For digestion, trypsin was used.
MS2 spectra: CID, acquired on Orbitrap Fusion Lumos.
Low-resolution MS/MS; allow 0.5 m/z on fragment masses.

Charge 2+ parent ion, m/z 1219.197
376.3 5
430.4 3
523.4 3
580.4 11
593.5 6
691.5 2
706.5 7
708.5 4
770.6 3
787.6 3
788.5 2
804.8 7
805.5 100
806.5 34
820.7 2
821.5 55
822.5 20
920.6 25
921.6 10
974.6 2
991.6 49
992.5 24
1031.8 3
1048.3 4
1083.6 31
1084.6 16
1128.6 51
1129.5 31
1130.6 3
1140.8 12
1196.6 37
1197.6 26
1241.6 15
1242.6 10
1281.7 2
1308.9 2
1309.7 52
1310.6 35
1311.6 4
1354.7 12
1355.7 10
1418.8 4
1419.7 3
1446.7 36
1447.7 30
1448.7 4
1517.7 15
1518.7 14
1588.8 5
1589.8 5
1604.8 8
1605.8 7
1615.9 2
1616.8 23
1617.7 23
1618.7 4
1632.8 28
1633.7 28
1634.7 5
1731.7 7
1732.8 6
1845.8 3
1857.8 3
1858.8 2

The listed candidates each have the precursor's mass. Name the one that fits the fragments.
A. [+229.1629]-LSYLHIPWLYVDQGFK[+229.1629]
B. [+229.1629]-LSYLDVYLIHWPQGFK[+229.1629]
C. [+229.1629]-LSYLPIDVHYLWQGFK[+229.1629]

B, i.e. [+229.1629]-LSYLDVYLIHWPQGFK[+229.1629]. Matched b and y fragment ions: 11 for A, 25 for B and 13 for C.

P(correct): 99%
Ions assigned:
y1 376.3
b2 430.4
y2 523.4
y3 580.4
b4 706.5
y4 708.5
y5 805.5
y5 iso1 806.5
b5 821.5
b5 iso1 822.5
b6 920.6
b6 iso1 921.6
y6-NH3 974.6
y6 991.6
y6 iso1 992.5
b7 1083.6
b7 iso1 1084.6
y7 1128.6
y7 iso1 1129.5
b8 1196.6
b8 iso1 1197.6
y8 1241.6
y8 iso1 1242.6
a9 1281.7
b9 1309.7
b9 iso1 1310.6
y9 1354.7
y9 iso1 1355.7
a10 1418.8
b10 1446.7
b10 iso1 1447.7
y10 1517.7
y10 iso1 1518.7
a11 1604.8
y11 1616.8
y11 iso1 1617.7
b11 1632.8
b11 iso1 1633.7
y12 1731.7
y12 iso1 1732.8
b13 1857.8
b13 iso1 1858.8